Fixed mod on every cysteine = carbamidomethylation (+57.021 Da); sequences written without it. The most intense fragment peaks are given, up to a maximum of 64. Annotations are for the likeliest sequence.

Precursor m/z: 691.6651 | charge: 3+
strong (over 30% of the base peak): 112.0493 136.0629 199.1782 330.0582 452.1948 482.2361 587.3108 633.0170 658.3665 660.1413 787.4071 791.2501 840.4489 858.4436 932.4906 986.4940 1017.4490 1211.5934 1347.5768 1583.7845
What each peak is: 658.3665 (y6) | 787.4071 (y7 +E) | 858.4436 (y8 +A) | 986.4940 (y9 +Q) | 840.4489 (y8-H2O)
Call: DDSNGWDLLAQAEAALNNR
Assignment confidence: tentative, 60%
Observed mass: 2071.973 Da

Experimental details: The sample was obtained from Escherichia coli. The sample: extract: phosphopeptide enrichment. Proteolysis: trypsin. The experiment used TripleTOF 5600 as its mass spectrometer.